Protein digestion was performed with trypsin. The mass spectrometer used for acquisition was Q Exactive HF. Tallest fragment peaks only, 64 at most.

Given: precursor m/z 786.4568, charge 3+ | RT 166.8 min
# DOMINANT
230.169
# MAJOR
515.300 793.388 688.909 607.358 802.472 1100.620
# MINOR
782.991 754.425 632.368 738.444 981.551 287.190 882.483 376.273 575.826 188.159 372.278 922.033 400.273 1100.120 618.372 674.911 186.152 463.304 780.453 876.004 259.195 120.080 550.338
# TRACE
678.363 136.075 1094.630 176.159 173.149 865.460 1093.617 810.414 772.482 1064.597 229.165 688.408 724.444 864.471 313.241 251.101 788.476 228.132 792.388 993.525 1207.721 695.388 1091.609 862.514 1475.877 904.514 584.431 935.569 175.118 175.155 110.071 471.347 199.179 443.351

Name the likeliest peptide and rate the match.
(+229.16)-GIDYDK(+229.16)LIVQFGSSK(+229.16)
Estimated confidence: near certain, 99%
Runners-up: n/a

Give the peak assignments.
tag ion: 230.169
b3: 515.300
b5: 793.388
b8^2+: 688.909
y4: 607.358
b10^2+: 802.472
y10^2+: 782.991
y5: 754.425
b7^2+: 632.368
b9^2+: 738.444
y7: 981.551
b1: 287.190
y6: 882.483
y1: 376.273
b6^2+: 575.826
a2: 372.278
y12^2+: 922.033
b2: 400.273
y2: 463.304
p-18^3+: 780.453
b11^2+: 876.004
a1: 259.195
F immonium: 120.080
y3: 550.338
b4: 678.363
Y immonium: 136.075
y8: 1094.630
y6-17: 865.460
y6-18: 864.471
int VQ: 228.132
y9: 1207.721
b9: 1475.877
b12^2+: 904.514
int K(+229.16)LI: 584.431
int K(+229.16)L: 471.347
int K(+229.16)L-28: 443.351

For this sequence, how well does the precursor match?
Since the calculated m/z is 786.4610, the error works out to -5.3 ppm.

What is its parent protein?
Tryptophan--tRNA ligase, cytoplasmic (Wars1, P32921, Mus musculus), residues 101 to 115 (not unique: other genes encoding it, 2).